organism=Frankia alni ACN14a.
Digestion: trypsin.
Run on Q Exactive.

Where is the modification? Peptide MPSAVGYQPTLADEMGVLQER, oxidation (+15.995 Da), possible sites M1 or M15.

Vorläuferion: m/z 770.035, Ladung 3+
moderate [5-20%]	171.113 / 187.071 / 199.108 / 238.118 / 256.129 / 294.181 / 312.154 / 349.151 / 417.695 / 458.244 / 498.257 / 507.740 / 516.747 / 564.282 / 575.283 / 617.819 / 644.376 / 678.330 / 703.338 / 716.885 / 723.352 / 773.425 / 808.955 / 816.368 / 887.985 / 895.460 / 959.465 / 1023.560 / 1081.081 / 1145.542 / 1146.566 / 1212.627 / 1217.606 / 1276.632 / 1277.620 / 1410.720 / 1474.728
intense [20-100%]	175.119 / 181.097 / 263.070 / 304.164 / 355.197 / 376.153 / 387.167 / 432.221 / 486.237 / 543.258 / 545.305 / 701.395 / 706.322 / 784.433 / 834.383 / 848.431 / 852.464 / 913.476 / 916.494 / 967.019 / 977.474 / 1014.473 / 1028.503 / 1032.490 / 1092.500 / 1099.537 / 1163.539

Take b8 at 834.383, y9 at 1092.500 and y10 at 1163.539: this evidence fits M15 and not M1. The modification is on M15: MPSAVGYQPTLADEM(ox)GVLQER.

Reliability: 0.99
Marked peaks:
int. AV: 171.113
y1: 175.119
int. PT-H2O: 181.097
int. AD: 187.071
int. PT: 199.108
int. PSA-H2O: 238.118
int. PSA: 256.129
y2: 304.164
int. GYQ: 349.151
int. PSAV: 355.197
b4: 387.167
y3: 432.221
a5: 458.244
b5: 486.237
int. PTLAD: 498.257
b6: 543.258
y4: 545.305
int. PSAVGY: 575.283
y5: 644.376
a7: 678.330
y6: 701.395
b7: 706.322
y7-CH4SO: 784.433
b8-H2O: 816.368
b8: 834.383
y7: 848.431
y8-CH4SO: 913.476
y8-H2O: 959.465
y8: 977.474
b10-H2O: 1014.473
y9-CH4SO: 1028.503
b10: 1032.490
y9: 1092.500
y10-CH4SO: 1099.537
y10-H2O: 1145.542
y10: 1163.539
y11-CH4SO: 1212.627
y11: 1276.632
y13-CH4SO: 1410.720
y13: 1474.728